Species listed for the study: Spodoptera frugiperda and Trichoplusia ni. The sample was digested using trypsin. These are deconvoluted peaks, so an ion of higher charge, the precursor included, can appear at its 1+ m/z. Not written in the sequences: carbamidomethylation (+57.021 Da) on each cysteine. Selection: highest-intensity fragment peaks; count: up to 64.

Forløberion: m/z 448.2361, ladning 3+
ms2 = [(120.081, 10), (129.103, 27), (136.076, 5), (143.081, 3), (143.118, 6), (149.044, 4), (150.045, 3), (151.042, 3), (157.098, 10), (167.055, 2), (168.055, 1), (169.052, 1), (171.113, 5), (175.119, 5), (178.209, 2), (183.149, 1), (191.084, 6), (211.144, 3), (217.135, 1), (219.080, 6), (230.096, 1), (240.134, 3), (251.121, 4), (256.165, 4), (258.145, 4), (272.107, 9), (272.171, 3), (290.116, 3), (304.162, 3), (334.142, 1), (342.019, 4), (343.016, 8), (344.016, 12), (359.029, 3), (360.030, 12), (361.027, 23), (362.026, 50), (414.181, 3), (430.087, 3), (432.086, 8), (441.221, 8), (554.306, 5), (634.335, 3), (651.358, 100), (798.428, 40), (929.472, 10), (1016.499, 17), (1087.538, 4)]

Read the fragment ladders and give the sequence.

The precursor m/z of 448.2361 at charge 3+ translates to a neutral mass of 1341.686 Da.

Start at 19.018 (water plus a proton) and follow the y series from the C-terminus:
y1 175.119: +156.101 = R
y2 304.162: +129.043 = E
y3 441.221: +137.059 = H
y4 554.306: +113.085 = L/I
y5 651.358: +97.052 = P
y6 798.428: +147.070 = F
y7 929.472: +131.044 = M
y8 1016.499: +87.027 = S
y9 1087.538: +71.039 = A
Subtracting the last y ion from MH+: 255.16 = a gap (could be R + V, in either order)

Take a proton (1.007) as the start and read the b series from the N-terminus:
b(n) 157.098: +156.091 = a gap (could be R, or G + V, in either order)
b(n) 256.165: +99.067 = V

That gives {156.091}VASMFPLHER; these steps do not settle the rest. Leu and Ile weigh the same, so both are written L.

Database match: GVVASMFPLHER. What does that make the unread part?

The gap of 156.091 is GV, calculated 156.090.
The whole peptide comes to 1341.686 Da, against 1341.686 measured.

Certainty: secure
Assignments: 120.081 (Imm-F), 129.103 (a2), 143.118 (internal VA-28), 157.098 (b2), 171.113 (internal VA), 175.119 (y1), 183.149 (internal PL-28), 191.084 (internal SM-28), 211.144 (internal PL), 219.080 (internal SM), 240.134 (internal VAS-18), 256.165 (b3), 258.145 (internal VAS), 272.107 (internal ASM-18), 290.116 (internal ASM), 304.162 (y2), 441.221 (y3), 554.306 (y4), 634.335 (y5-17), 651.358 (y5), 798.428 (y6), 929.472 (y7), 1016.499 (y8), 1087.538 (y9)